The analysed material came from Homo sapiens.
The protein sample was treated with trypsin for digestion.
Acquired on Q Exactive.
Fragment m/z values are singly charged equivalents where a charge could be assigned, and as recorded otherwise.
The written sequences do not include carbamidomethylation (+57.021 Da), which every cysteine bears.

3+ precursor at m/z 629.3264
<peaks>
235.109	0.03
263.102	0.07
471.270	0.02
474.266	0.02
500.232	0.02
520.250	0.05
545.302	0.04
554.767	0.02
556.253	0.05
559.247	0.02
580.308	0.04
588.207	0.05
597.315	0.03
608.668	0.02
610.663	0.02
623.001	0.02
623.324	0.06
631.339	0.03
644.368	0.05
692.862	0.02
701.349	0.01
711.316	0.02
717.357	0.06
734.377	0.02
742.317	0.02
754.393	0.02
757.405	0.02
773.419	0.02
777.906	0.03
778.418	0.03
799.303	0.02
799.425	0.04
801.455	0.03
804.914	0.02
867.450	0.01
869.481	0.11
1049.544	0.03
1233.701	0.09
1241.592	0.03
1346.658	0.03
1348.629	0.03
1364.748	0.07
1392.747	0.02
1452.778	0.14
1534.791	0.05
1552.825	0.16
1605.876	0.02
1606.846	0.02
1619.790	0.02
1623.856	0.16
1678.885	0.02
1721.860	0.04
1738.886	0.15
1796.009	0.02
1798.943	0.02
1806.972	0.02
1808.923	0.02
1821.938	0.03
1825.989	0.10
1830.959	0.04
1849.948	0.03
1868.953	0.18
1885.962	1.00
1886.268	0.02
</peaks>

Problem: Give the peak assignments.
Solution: [(474.266, "y4"), (545.302, "y5"), (644.368, "y6"), (869.481, "y8"), (1233.701, "y11"), (1364.748, "y12"), (1552.825, "y14"), (1623.856, "y15"), (1738.886, "y16"), (263.102, "b2"), (1606.846, "y15-NH3"), (500.232, "b9-H2O 2+"), (235.109, "a2"), (623.324, "p-H2O 3+"), (1885.962, "p")]

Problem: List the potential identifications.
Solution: FDATSMHVKPQVAAQQK - 0.99

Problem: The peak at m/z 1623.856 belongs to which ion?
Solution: What appears at m/z 1623.856 is y15, namely the last 15 residues (ATSMHVKPQVAAQQK), charge 1+.

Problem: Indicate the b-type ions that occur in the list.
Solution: b2.

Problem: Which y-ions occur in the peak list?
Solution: y4, y5, y6, y8, y11, y12, y14, y15 and y16.